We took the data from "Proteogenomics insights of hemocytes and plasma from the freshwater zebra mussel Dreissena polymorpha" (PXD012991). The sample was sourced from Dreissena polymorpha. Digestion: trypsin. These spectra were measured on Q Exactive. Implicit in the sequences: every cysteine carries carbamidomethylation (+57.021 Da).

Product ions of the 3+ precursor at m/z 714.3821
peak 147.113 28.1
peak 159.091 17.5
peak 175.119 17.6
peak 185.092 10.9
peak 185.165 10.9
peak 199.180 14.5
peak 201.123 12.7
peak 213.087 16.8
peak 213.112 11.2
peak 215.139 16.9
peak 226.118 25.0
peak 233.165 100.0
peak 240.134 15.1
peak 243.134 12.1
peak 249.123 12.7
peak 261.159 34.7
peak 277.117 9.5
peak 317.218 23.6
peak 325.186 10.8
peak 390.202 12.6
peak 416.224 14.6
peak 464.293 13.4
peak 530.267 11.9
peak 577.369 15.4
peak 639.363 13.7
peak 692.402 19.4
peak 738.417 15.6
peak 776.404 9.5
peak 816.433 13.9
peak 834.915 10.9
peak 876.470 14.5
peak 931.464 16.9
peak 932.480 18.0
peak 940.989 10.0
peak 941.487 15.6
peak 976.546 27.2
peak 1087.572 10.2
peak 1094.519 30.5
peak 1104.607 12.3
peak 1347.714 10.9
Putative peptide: FLEFEKDKQGNIDLFGLK
Match confidence: 99%
Elemental formula: C100H153N23O29 | Precursor error: +1.9 ppm | Protein: EF-hand domain-containing protein (DPMN_051188, A0A9D4CHF6) | Location: 85-102 | Precursor neutral mass: 2140.124 Da
Annotation: 147.11 y1 | 317.22 y3 | 464.29 y4 | 577.37 y5 | 692.40 y6 | 976.55 y9 | 1104.61 y10 | 1347.71 y12 | 738.42 y13++ | 876.47 y15++ | 940.99 y16++ | 261.16 b2 | 390.20 b3 | 1087.57 y10-NH3 | 776.40 b6-H2O | 932.48 b16-H2O++ | 233.17 a2 | 215.14 LE-CO internal | 243.13 LE internal | 249.12 EF-CO internal | 277.12 EF internal | 941.49 y16++ isotope